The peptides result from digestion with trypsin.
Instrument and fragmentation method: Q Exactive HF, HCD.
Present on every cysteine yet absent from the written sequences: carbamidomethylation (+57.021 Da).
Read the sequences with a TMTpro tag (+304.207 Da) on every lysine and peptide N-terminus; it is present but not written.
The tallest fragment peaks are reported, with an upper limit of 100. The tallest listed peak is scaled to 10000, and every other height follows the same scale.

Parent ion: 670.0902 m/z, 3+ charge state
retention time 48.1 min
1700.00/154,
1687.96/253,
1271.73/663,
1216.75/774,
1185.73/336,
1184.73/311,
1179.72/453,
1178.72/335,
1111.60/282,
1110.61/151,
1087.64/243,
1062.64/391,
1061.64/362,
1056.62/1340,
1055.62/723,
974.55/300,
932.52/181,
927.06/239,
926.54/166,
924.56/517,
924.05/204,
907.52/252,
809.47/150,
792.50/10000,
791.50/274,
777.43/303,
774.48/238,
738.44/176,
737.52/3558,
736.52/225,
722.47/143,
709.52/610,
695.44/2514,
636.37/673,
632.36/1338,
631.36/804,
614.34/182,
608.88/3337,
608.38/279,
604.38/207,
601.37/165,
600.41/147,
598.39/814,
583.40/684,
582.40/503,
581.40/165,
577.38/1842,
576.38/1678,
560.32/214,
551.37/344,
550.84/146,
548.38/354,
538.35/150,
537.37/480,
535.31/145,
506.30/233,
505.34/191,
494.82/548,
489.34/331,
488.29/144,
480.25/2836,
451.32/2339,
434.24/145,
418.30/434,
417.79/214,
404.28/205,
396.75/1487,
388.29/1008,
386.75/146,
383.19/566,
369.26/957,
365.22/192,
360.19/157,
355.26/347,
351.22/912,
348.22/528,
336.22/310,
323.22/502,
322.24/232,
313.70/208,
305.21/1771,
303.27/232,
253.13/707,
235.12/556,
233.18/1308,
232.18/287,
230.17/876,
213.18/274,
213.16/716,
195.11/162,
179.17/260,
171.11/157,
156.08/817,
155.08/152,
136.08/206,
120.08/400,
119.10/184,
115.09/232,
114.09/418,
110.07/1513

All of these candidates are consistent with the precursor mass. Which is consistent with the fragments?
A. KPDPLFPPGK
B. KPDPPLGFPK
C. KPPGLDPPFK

Choose C, KPPGLDPPFK. The number of matched b and y ions is 6 for A, 9 for B and 16 for C.

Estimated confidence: 0.90
Peak annotations: y1 (451.32), y2 (598.39), y3 (695.44), y3 2+ (348.22), y4 (792.50), y4 2+ (396.75), y5 (907.52), y9 (1271.73), y9 2+ (636.37), b1 (737.52), b1 2+ (369.26), b2 2+ (417.79), b4 2+ (494.82), b5 2+ (551.37), b6 (1216.75), b6 2+ (608.88), y4-H2O (774.48), a1 (709.52), int. PG (155.08), int. GL (171.11), int. PP (195.11), int. PPGL (365.22), int. PGLD (383.19), int. PPGLD (480.25), immonium F (120.08), whole tag (305.21)